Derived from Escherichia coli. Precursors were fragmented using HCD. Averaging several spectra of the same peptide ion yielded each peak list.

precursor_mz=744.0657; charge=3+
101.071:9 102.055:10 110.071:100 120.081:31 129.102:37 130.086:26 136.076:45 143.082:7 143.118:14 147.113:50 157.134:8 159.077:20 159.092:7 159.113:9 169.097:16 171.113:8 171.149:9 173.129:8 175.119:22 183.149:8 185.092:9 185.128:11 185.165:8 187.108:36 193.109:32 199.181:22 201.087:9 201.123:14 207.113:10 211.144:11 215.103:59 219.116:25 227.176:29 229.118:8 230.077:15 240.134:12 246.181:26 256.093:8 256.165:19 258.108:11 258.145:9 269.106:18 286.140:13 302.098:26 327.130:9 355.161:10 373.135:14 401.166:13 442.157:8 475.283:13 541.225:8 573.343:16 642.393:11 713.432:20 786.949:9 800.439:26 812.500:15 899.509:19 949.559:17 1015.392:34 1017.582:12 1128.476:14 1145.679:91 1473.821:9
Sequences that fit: {"VDADASVVDNVPVHVALRPEK": "99%"}
Share of listed intensity explained: 55% | Bonds covered: 12 of 20 | Protein match: Putrescine transport ATP-binding protein PotG (potG, P31134) | Protein positions: 281-301 | Organism: Escherichia coli
Fragment assignments:
101.071 9 ?
102.055 10 imm. E
110.071 100 imm. H
120.081 31 ?
129.102 37 y1-H2O
130.086 26 y1-NH3
136.076 45 ?
143.082 7 ?
143.118 14 int VA-CO
147.113 50 y1
157.134 8 int AL-CO
159.077 20 int AS
159.092 7 ?
159.113 9 ?
169.097 16 ?
171.113 8 int VA
171.149 9 ?
173.129 8 ?
175.119 22 ?
183.149 8 ?
185.092 9 ?
185.128 11 int AL
185.165 8 ?
187.108 36 y3²⁺
193.109 32 ?
199.181 22 ?
201.087 9 ?
201.123 14 ?
207.113 10 ?
211.144 11 ?
215.103 59 b2
219.116 25 ?
227.176 29 ?
229.118 8 ?
230.077 15 int DN
240.134 12 ?
246.181 26 ?
256.093 8 ?
256.165 19 ?
258.108 11 int ADA
258.145 9 a3
269.106 18 ?
286.140 13 b3
302.098 26 int DAD
327.130 9 ?
355.161 10 ?
373.135 14 int DADA
401.166 13 b4
442.157 8 ?
475.283 13 y8²⁺
541.225 8 b6-H2O
573.343 16 y10²⁺
642.393 11 y5
713.432 20 y6
786.949 9 y14²⁺
800.439 26 ?
812.500 15 y7
899.509 19 ?
949.559 17 y8
1015.392 34 ?
1017.582 12 ?
1128.476 14 ?
1145.679 91 y10
1473.821 9 y13